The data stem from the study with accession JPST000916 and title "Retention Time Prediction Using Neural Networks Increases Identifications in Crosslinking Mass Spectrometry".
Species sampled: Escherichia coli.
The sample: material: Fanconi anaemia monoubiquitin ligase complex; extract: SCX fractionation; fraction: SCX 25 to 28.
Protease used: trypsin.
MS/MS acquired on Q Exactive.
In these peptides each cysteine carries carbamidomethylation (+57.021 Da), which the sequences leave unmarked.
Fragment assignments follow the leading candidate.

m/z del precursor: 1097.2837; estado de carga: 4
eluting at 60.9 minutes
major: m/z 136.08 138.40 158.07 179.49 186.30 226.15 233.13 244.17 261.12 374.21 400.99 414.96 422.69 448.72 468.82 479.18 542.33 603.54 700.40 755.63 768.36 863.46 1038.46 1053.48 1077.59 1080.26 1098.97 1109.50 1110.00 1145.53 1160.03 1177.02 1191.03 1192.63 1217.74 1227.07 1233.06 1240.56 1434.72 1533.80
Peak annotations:
y2 244.17
y5 542.33
y7 700.40
y8 863.46
y10 1077.59
y11 1192.63
y13 1434.72
y14 1533.80
b19++ 1109.50
b20++ 1191.03
b21++ 1240.56
y2-H2O 226.15
internal-PY-CO 233.13
internal-PY 261.12
internal-PYL 374.21
imm Y 136.08
b19++ isotope 1110.00
Candidate sequences:
1) ALSQFM(+15.99)LDLHTEQHGYSENYVPYLVNQDTLYGTGQLPK (90%)
Precursor mass error: +2.4 ppm
Explained intensity: 62%
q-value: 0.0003
Protein's organism: Escherichia coli
Neutral mass: 4385.106 Da
Order not fixed by the main ion series: A1-N19, P22-L24, N26-Q27, T29-L30, G32-T33, G34-L36, P37-K38